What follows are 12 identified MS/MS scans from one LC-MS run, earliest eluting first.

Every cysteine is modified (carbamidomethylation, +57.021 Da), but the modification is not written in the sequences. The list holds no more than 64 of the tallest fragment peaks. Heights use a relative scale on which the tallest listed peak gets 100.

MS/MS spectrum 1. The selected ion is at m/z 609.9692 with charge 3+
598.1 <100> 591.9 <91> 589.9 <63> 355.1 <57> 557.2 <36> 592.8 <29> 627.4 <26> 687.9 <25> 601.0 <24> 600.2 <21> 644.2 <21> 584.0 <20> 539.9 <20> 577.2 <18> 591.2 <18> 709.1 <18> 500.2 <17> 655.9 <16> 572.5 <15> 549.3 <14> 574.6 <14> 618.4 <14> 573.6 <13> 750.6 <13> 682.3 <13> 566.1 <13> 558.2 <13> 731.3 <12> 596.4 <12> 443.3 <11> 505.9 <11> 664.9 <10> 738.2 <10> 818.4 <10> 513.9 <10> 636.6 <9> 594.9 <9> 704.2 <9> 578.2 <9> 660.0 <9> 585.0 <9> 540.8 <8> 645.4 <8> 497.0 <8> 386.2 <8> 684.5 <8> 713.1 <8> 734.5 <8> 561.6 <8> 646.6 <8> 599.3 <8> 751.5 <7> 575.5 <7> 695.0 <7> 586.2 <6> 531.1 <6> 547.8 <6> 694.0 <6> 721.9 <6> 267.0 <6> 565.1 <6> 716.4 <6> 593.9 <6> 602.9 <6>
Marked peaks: 386.2 = y4 | 443.3 = y5 +G | 500.2 = y6 +G | 557.2 = y7 +G | 644.2 = y8 +S | 731.3 = y9 +S | 531.1 = y13++ | 574.6 = y14++ +S | 618.4 = y15++ +S | 505.9 = b10++ | 549.3 = b11++ +S | 636.6 = b13++ +SS | 664.9 = b14++ +G | 721.9 = b16++ +GG | 750.6 = b17++ +G | 818.4 = y10 or b19-H2O++ | 558.2 = y7 isotope
Candidates, best first:
1. LQHLTSSATASSSGGGGPGR 0.99

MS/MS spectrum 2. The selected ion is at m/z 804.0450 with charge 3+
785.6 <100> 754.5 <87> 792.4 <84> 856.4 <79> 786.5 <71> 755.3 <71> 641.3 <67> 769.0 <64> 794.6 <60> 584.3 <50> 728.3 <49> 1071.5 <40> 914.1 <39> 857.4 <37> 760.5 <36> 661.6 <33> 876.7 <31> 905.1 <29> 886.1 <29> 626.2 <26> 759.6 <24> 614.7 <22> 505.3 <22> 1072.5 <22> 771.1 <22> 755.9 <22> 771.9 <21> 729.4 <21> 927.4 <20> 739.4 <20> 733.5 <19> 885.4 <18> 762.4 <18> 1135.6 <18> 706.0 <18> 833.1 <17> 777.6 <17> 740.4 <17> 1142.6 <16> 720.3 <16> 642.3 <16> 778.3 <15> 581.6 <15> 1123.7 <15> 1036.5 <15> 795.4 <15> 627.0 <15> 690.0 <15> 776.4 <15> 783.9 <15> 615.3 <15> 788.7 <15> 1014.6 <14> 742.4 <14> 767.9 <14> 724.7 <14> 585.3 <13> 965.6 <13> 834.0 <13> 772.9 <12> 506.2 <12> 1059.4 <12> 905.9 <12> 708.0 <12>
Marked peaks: 584.3 = y6 | 641.3 = y7 +G | 728.3 = y8 +S | 856.4 = y10 +GA | 927.4 = y11 +A | 1014.6 = y12 +S | 1071.5 = y13 +G | 1142.6 = y14 +A | 742.4 = b18++ | 885.4 = b22++ | 914.1 = b23++ +G | 1036.5 = b12-NH3 | 769.0 = b19-H2O++ | 585.3 = y6 isotope | 642.3 = y7 isotope | 729.4 = y8 isotope | 857.4 = y10 isotope | 1072.5 = y13 isotope
Candidates, best first:
1. QPADGAADKGAASGAAGSAGASGPPDGAK 0.90

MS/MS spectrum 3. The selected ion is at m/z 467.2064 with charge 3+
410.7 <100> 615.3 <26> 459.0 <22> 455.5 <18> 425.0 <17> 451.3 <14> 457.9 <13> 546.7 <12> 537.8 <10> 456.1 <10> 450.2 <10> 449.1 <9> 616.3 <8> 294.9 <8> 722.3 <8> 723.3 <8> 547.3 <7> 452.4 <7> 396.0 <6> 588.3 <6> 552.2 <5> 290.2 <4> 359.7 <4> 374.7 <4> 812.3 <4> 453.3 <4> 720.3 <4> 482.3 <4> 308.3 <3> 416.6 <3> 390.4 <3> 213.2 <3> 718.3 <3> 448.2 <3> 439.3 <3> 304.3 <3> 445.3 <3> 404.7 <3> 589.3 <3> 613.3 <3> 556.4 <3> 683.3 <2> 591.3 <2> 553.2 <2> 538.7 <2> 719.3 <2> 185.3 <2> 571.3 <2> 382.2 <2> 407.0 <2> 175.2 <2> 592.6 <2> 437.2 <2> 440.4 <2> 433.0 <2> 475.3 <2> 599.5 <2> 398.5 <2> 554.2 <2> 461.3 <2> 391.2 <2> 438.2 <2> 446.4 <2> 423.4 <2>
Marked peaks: 175.2 = y1 +R | 451.3 = y3 +FE | 588.3 = y4 +H | 294.9 = y4++ | 425.0 = y6++ +ME | 482.3 = y7++ +D | 546.7 = y8++ +E | 615.3 = y9++ +H | 410.7 = y9+++ | 308.3 = b3 +GLH | 552.2 = b5 +ED | 683.3 = b6 +M | 812.3 = b7 +E | 613.3 = b10++ +HFE | 537.8 = y8-H2O++ | 553.2 = b5 isotope | 589.3 = y4 isotope
Candidates, best first:
1. GLHEDMEHFER 0.99

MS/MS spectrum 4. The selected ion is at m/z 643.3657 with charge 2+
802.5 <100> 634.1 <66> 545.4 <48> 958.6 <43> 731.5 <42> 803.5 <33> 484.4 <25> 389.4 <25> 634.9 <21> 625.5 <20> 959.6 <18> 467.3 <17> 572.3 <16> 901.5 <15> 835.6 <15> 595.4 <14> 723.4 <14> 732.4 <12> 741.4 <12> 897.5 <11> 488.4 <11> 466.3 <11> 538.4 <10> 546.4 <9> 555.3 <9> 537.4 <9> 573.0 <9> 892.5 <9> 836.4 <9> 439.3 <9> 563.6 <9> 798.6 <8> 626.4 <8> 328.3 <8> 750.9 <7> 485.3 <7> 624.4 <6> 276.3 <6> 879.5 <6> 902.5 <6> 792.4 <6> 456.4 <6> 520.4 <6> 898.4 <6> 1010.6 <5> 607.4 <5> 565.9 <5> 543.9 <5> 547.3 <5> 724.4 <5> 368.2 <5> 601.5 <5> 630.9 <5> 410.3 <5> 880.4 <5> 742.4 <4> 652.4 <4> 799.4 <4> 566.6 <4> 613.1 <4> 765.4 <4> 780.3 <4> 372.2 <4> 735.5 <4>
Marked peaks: 276.3 = y2 +TR | 389.4 = y3 +L | 488.4 = y4 +V | 545.4 = y5 +G | 731.5 = y7 +SV | 802.5 = y8 +A | 901.5 = y9 +V | 958.6 = y10 +G | 543.9 = y11++ +Q | 572.3 = y12++ +G | 328.3 = b4 | 555.3 = b7 +GVA | 741.4 = b9 +SV | 897.5 = b11 +GV | 1010.6 = b12 +L | 372.2 = y3-NH3 | 368.2 = b5-NH3 | 466.3 = b6-H2O | 467.3 = b6-NH3 | 538.4 = b7-NH3 | 624.4 = b8-H2O | 723.4 = b9-H2O | 879.5 = b11-H2O | 456.4 = a6 | 634.1 = parent-H2O++ | 546.4 = y5 isotope | 732.4 = y7 isotope | 742.4 = b9 isotope | 803.5 = y8 isotope | 898.4 = b11 isotope | 902.5 = y9 isotope | 959.6 = y10 isotope
Candidates, best first:
1. AAGQGVASVGVLTR 0.99

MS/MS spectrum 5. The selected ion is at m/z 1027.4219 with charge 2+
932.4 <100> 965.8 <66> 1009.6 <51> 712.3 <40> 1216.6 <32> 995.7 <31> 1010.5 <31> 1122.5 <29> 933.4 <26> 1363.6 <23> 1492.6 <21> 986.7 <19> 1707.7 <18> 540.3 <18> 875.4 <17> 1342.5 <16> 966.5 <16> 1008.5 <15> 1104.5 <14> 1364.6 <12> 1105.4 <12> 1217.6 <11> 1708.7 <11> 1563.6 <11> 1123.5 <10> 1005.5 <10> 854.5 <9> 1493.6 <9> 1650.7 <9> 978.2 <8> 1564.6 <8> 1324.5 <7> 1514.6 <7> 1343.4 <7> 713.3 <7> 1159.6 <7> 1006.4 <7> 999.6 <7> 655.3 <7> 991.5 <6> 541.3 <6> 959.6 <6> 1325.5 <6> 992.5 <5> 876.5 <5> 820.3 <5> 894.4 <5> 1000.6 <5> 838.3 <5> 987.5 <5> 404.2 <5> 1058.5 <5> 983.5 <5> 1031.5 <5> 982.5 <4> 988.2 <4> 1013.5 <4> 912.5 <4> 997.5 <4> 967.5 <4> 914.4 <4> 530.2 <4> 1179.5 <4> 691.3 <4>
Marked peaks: 540.3 = y4 | 655.3 = y5 +D | 712.3 = y6 +G | 875.4 = y7 +Y | 932.4 = y8 +G | 1031.5 = y9 +V | 1159.6 = y10 +Q | 1216.6 = y11 +G | 1363.6 = y12 +M(+15.99) | 1492.6 = y13 +E | 1563.6 = y14 +A | 1650.7 = y15 +S | 1707.7 = y16 +G | 854.5 = y16++ | 404.2 = b3 +CWG | 691.3 = b6 +SAE | 838.3 = b7 +M(+15.99) | 1122.5 = b10 +GQV | 1179.5 = b11 +G | 1342.5 = b12 +Y | 1514.6 = b14 +GD | 914.4 = y8-H2O | 1013.5 = y9-H2O | 820.3 = b7-H2O | 1005.5 = b9-H2O | 1104.5 = b10-H2O | 1324.5 = b12-H2O | 541.3 = y4 isotope | 713.3 = y6 isotope | 876.5 = y7 isotope | 933.4 = y8 isotope | 1123.5 = b10 isotope | 1217.6 = y11 isotope | 1343.4 = b12 isotope | 1364.6 = y12 isotope | 1493.6 = y13 isotope | 1564.6 = y14 isotope | 1708.7 = y16 isotope
Candidates, best first:
1. CWGSAEM(+15.99)GQVGYGDTTYR 0.99

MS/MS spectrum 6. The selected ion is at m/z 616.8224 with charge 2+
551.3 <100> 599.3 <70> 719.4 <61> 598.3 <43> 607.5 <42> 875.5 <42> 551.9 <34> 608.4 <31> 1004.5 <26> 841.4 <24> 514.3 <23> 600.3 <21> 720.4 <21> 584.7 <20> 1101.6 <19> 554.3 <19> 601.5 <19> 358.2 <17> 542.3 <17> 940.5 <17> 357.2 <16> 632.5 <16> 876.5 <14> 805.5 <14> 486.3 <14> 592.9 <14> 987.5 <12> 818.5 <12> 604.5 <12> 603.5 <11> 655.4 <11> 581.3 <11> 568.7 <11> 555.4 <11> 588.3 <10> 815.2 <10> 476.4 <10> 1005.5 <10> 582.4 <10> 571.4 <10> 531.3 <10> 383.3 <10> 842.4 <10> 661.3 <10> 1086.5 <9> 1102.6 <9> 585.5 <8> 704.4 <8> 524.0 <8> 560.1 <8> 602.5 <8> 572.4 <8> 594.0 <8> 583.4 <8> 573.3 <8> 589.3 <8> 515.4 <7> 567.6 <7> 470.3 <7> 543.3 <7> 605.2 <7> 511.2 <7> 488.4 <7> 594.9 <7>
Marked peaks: 476.4 = y4 | 632.5 = y6 +GV | 719.4 = y7 +S | 818.5 = y8 +V | 875.5 = y9 +G | 1004.5 = y10 +E | 1101.6 = y11 +P | 551.3 = y11++ | 358.2 = b3 +MPE | 514.3 = b5 +GV | 987.5 = b10 | 1086.5 = b11 +V | 486.3 = a5 | 607.5 = parent-H2O++ | 515.4 = b5 isotope | 720.4 = y7 isotope | 876.5 = y9 isotope | 1005.5 = y10 isotope | 1102.6 = y11 isotope
Candidates, best first:
1. MPEGVSGVMVVK 0.99

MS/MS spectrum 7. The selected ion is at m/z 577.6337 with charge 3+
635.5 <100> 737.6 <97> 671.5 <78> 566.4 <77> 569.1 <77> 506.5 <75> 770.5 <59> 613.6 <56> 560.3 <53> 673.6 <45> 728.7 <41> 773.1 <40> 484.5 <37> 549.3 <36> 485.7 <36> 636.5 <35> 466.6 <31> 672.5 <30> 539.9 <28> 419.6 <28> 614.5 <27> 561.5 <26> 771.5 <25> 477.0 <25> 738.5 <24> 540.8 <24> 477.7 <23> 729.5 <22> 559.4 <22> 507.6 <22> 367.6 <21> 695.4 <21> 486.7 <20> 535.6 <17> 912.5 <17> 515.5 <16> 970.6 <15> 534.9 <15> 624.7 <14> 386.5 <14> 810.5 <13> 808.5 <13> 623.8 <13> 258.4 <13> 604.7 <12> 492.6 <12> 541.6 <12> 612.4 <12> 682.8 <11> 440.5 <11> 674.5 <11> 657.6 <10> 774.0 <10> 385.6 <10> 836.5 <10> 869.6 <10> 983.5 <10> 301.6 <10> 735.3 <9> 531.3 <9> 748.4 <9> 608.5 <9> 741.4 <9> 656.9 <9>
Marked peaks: 506.5 = y4 | 635.5 = y5 +E | 673.6 = y12++ | 737.6 = y13++ +Q | 773.1 = y14++ +A | 492.6 = b9++ | 549.3 = b10++ +L | 613.6 = b5 or b11++ | 507.6 = y4 isotope | 636.5 = y5 isotope
Candidates, best first:
1. WAQVKPADSLESPFR 0.99

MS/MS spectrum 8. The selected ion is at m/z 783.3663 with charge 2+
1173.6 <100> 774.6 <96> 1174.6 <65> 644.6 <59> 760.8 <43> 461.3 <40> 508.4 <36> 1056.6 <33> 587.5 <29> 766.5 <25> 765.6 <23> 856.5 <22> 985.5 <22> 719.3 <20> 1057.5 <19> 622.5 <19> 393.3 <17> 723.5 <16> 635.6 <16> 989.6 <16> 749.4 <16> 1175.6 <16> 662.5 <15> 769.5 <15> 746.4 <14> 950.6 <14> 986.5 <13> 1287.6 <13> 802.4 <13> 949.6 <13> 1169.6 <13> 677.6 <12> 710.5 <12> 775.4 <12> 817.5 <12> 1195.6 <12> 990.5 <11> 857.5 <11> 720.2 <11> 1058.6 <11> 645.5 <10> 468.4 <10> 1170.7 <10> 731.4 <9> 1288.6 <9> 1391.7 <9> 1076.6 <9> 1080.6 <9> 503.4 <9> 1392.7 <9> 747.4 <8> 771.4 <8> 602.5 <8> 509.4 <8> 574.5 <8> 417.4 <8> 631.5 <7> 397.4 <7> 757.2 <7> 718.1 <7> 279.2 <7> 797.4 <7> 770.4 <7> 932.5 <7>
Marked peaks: 417.4 = y3 +LER | 631.5 = y5 +TI | 746.4 = y6 +D | 817.5 = y7 +A | 932.5 = y8 +D | 989.6 = y9 +G | 1076.6 = y10 +S | 1173.6 = y11 +P | 587.5 = y11++ | 1287.6 = y12 +N | 644.6 = y12++ | 718.1 = y13++ +F | 279.2 = b2 +MF | 393.3 = b3 +N | 749.4 = b7 | 1391.7 = b13 | 731.4 = b7-H2O | 802.4 = b8-H2O | 774.6 = parent-H2O++ | 747.4 = y6 isotope | 990.5 = y9 isotope | 1174.6 = y11 isotope | 1288.6 = y12 isotope | 1392.7 = b13 isotope
Candidates, best first:
1. MFNPSGDADTILER 0.99

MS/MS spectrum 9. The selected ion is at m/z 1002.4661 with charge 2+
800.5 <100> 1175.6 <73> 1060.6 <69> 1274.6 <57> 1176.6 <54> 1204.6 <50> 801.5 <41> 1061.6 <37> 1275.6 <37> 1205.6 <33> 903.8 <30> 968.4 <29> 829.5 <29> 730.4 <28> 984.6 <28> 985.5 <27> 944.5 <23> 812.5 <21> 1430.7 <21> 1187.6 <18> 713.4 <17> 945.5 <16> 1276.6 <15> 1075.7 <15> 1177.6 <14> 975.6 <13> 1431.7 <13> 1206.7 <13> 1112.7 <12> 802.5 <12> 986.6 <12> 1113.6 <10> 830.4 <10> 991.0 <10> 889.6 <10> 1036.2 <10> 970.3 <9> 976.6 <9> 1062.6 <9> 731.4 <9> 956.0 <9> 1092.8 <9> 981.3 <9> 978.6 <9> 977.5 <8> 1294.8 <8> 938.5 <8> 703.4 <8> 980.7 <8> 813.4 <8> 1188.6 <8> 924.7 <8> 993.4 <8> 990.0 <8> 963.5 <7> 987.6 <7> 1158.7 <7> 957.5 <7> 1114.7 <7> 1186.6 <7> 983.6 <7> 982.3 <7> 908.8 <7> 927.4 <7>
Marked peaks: 703.4 = y6 | 800.5 = y7 +P | 963.5 = y8 +Y | 1060.6 = y9 +P | 1175.6 = y10 +D | 1274.6 = y11 +V | 1430.7 = y13 +GV | 730.4 = b7 | 829.5 = b8 +V | 944.5 = b9 +D | 1204.6 = b11 +PY | 713.4 = b7-NH3 | 812.5 = b8-NH3 | 927.4 = b9-NH3 | 1186.6 = b11-H2O | 1187.6 = b11-NH3 | 731.4 = b7 isotope | 801.5 = y7 isotope | 813.4 = b8-NH3 isotope | 830.4 = b8 isotope | 1061.6 = y9 isotope | 1176.6 = y10 isotope | 1188.6 = b11-NH3 isotope | 1205.6 = b11 isotope | 1275.6 = y11 isotope | 1431.7 = y13 isotope
Candidates, best first:
1. NLCDAGVVDPYPPLCDAK 0.90

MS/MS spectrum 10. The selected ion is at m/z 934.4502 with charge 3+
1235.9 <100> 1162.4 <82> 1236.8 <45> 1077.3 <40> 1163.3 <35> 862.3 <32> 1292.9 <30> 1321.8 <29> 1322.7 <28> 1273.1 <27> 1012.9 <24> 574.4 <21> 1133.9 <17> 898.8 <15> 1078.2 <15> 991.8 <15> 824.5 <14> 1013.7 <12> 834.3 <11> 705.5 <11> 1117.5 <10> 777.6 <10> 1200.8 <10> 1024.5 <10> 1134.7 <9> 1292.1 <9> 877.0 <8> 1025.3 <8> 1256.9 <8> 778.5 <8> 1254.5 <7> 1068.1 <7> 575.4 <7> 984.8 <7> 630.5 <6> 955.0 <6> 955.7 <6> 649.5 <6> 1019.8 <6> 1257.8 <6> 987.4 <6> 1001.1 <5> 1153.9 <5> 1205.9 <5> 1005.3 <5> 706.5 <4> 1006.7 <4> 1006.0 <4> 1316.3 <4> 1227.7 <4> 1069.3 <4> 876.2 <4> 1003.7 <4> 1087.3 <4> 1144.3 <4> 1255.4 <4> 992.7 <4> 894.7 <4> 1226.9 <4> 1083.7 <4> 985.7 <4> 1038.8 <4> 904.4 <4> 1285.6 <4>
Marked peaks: 630.5 = y5 | 777.6 = y6 +F | 834.3 = y13++ | 898.8 = y14++ +E | 955.0 = y15++ +L | 1077.3 = y17++ +ED | 1133.9 = y18++ +L | 1162.4 = y19++ +G | 1235.9 = y20++ +F | 1292.1 = y21++ +I | 649.5 = b6 | 1117.5 = b10-H2O | 1012.9 = y16++ or b17++
Candidates, best first:
1. AFIFGLEDLEDDEKELCFNILDR 0.99

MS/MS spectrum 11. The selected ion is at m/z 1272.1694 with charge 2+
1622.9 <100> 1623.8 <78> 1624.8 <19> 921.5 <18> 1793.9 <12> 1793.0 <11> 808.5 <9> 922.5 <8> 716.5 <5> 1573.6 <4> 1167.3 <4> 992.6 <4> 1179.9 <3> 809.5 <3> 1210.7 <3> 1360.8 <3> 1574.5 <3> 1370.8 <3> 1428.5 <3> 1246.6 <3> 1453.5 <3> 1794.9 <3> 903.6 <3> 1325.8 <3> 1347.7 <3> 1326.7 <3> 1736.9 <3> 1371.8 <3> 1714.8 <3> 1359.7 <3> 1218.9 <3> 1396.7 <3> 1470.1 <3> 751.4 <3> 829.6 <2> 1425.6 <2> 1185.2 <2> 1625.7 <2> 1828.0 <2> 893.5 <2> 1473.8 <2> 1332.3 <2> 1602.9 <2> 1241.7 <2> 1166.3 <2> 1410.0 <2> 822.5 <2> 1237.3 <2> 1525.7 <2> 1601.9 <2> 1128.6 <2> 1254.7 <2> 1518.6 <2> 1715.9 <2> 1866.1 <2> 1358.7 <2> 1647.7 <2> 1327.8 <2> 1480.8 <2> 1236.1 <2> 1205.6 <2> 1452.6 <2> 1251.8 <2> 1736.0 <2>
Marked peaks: 716.5 = y7 | 829.6 = y8 +L | 992.6 = y9 +Y | 1210.7 = y11 +FA | 1325.8 = y12 +D | 1525.7 = y14 +EA | 1622.9 = y15 +P | 1736.0 = y16 +I | 1793.0 = y17 +G | 1166.3 = y21++ | 751.4 = b6 | 808.5 = b7 +G | 921.5 = b8 +I | 1480.8 = b13 | 1714.8 = b15 +AY | 1828.0 = b16 +L | 903.6 = b8-H2O | 893.5 = a8 | 809.5 = b7 isotope | 922.5 = b8 isotope | 1326.7 = y12 isotope | 1623.8 = y15 isotope | 1715.9 = b15 isotope | 1793.9 = y17 isotope
Candidates, best first:
1. VIYDFIGIPEADFAYLSANVAVR 0.90

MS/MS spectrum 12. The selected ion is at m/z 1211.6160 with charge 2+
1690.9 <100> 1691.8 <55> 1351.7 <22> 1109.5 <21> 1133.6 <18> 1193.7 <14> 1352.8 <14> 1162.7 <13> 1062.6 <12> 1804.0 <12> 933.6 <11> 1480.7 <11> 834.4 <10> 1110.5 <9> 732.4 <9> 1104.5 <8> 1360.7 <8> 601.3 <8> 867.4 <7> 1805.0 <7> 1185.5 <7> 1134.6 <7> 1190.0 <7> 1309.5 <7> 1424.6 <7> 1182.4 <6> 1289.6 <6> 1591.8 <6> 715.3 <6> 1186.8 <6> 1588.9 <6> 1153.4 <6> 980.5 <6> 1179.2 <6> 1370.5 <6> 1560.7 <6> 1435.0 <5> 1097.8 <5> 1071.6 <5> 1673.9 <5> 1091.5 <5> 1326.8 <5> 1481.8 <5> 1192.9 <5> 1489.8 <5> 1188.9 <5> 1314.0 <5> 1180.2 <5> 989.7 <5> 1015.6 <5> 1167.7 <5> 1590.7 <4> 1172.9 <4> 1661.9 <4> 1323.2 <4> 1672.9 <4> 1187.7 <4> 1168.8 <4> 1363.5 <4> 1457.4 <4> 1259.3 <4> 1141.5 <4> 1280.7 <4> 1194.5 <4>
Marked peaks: 834.4 = y7 | 933.6 = y8 +V | 1062.6 = y9 +E | 1133.6 = y10 +A | 1351.7 = y12 +FA | 1480.7 = y13 +E | 1690.9 = y15 +PL | 1804.0 = y16 +L | 732.4 = b6 | 1071.6 = b9 +PLE | 1289.6 = b11 +FA | 1360.7 = b12 +A | 1489.8 = b13 +E | 1588.9 = b14 +V | 1672.9 = y15-H2O | 1673.9 = y15-NH3 | 601.3 = b5-H2O | 715.3 = b6-NH3 | 1134.6 = y10 isotope | 1352.8 = y12 isotope | 1481.8 = y13 isotope | 1691.8 = y15 isotope | 1805.0 = y16 isotope
Candidates, best first:
1. EVFNELPLEFAAEVNELMSLK 0.90

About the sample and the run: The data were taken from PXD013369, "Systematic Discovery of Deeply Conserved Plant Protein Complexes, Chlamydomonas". Source species: Chlamydomonas reinhardtii. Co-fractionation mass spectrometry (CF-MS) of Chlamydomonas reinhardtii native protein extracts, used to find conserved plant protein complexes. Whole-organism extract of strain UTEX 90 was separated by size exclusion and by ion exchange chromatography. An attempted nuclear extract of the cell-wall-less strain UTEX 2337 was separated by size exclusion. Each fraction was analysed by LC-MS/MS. Experimental condition: run type: fraction series; material: whole cells; fraction: 50. Proteins were digested with trypsin. Ion dissociation was performed by CID. MS2 resolution: low (0.5 m/z tolerance).